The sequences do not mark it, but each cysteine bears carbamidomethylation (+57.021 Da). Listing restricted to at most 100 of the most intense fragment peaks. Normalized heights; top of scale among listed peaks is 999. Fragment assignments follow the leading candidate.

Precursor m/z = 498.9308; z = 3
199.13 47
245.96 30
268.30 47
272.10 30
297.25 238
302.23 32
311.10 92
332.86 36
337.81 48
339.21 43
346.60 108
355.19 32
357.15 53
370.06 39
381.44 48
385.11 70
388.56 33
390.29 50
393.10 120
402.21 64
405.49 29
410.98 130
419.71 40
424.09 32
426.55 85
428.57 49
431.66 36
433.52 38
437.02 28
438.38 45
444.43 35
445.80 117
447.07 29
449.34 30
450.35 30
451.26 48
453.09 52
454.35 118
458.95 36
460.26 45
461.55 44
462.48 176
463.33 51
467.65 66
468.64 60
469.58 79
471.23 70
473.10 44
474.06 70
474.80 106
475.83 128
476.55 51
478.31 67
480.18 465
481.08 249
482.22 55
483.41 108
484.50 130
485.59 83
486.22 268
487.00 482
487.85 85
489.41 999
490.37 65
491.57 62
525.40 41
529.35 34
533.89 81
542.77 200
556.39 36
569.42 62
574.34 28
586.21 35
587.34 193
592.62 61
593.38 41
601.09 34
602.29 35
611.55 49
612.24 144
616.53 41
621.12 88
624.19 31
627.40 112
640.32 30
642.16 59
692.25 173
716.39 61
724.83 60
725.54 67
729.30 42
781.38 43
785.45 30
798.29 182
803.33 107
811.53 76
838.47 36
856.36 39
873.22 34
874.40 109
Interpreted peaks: 339.21: y3 | 486.22: y4 | 587.34: y5 | 716.39: y6 | 803.33: y7 | 874.40: y8 | 542.77: y10++ | 410.98: b3 | 621.12: b5 | 311.10: b5++ | 692.25: b6 | 346.60: b6++ | 533.89: y10-H2O++ | 480.18: a4 | 393.10: b3-H2O or y7-H2O++ | 445.80: b8-H2O++ or y12+++
Proposed peptide: CLHPLASETFVSK[Label:13C(6)] (near certain)
Error: +4.1 ppm | Intensity explained: 27% | Protein's organism: Mus musculus | Precursor neutral mass: 1493.771 Da

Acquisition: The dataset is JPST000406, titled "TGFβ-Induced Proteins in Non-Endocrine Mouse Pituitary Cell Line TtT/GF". In terms of species, the sample is from Mus musculus. The digestion used trypsin. For these measurements the instrument was LTQ Orbitrap. Fragment tolerance: 0.5 m/z.